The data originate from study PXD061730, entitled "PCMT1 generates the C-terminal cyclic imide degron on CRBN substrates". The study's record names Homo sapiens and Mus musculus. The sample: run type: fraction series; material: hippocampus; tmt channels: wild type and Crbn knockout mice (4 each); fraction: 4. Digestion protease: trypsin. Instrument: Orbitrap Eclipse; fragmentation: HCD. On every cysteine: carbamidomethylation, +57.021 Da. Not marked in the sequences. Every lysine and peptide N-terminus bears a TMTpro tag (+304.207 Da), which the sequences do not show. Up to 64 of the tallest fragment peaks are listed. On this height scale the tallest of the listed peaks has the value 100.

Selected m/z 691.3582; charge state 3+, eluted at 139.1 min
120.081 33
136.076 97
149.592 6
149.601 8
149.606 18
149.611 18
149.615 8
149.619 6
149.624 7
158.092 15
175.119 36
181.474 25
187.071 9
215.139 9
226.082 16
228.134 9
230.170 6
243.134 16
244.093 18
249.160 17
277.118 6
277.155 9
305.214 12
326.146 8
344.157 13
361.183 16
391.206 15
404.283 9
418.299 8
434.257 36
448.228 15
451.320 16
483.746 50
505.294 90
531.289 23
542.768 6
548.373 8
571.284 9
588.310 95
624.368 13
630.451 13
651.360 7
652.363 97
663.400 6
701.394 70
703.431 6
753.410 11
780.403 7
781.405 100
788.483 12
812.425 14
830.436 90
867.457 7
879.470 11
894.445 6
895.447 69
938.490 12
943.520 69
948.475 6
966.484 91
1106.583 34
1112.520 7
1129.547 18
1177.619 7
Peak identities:
y(1)	175.119
y(3)	361.183
y(5)	531.289
y(6)	588.310
y(7)	701.394
y(8)	830.436
y(9)	943.520
y(10)	1106.583
y(11)	1177.619
b(1)	434.257
b(2)	505.294
b(3)	652.363
b(4)	781.405
b(5)	895.447
b(6)	966.484
b(7)	1129.547
y(1)-NH3	158.092
y(3)-NH3	344.157
y(6)-NH3	571.284
y(8)-H2O	812.425
b(6)-H2O	948.475
b(7)-NH3	1112.520
a(3)	624.368
a(4)	753.410
a(5)	867.457
a(6)	938.490
int GE	187.071
int LE-CO	215.139
int LGG	228.134
int LE	243.134
int Q(+0.98)N	244.093
int YL-CO	249.160
int FQ(+0.98)	277.118
int YL	277.155
Imm-F	120.081
Imm-Y	136.076
tag ion	305.214
Likeliest peptide: EAFQ(+0.98)NAYLELGGLGER
Confidence: 0.98
PTMs: deamidation on Q4 | Theoretical neutral mass: 2071.0547 Da | Share of listed intensity explained: 80% | Bonds covered: 13 of 15 | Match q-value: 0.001 | Observed mass: 2071.053 Da | Order taken from the database: G12-L13, G14-E15